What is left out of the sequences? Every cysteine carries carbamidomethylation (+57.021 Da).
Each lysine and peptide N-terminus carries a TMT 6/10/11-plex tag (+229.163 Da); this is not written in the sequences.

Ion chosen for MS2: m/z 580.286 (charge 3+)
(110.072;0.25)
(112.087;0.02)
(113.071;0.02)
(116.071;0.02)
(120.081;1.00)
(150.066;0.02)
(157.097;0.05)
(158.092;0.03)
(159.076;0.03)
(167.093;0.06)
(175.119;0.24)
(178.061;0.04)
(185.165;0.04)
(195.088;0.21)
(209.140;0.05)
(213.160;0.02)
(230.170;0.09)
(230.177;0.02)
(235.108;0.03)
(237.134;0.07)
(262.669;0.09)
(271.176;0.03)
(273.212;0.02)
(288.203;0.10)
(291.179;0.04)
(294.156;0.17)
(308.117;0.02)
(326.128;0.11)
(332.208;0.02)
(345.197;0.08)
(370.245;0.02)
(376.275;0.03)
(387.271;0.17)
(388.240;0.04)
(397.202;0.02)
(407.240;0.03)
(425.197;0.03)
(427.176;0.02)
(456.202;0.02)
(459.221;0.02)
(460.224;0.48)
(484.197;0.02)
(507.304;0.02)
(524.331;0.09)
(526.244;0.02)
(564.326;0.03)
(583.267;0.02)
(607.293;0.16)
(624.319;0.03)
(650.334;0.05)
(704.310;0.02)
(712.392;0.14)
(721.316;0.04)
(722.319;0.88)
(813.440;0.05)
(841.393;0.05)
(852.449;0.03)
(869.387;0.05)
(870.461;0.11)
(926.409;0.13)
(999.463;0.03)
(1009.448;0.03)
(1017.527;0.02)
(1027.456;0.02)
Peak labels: 110.072 is Imm-H; 112.087 is Imm-R-NH3; 120.081 is Imm-F; 158.092 is y1-NH3; 159.076 is internal GT; 167.093 is internal GH-CO; 175.119 is y1; 185.165 is internal VI-CO; 195.088 is internal GH; 209.140 is internal HV-CO; 213.160 is internal VI; 230.170 is cleaved tag; 237.134 is internal HV; 262.669 is y4(2+); 271.176 is y2-NH3; 288.203 is y2; 291.179 is y5(2+); 294.156 is internal GHV; 326.128 is internal MGH; 345.197 is b1; 370.245 is y3-NH3; 387.271 is y3; 407.240 is internal GHVI; 425.197 is internal MGHV; 427.176 is internal TMGH; 460.224 is b2; 507.304 is y4-NH3; 524.331 is y4; 564.326 is y5-NH3; 607.293 is b3; 704.310 is b4-H2O; 712.392 is y6; 722.319 is b4; 813.440 is y7; 841.393 is a5; 852.449 is y8-H2O; 869.387 is b5; 870.461 is y8; 926.409 is b6; 999.463 is a7; 1009.448 is b7-H2O; 1017.527 is y9; 1027.456 is b7
Peptide matches:
1. DDFDFGTMGHVIR, 0.99
Modified residues: only the fixed ones
Molecular formula: C74[13C]4H116N19[15N]O23S
Intensity explained: 90%
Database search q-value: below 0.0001
Source protein: NAD(P) transhydrogenase, mitochondrial (NNT, Q13423)
Position in protein: 412-424
Order not shown by the fragments: none

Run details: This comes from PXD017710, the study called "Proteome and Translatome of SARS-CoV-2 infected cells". The sample was prepared from Homo sapiens. Sample details: run type: fraction series; material: cells; fraction: 4. Peptides were generated by digestion with trypsin. How were the spectra acquired? On Q Exactive HF, using HCD.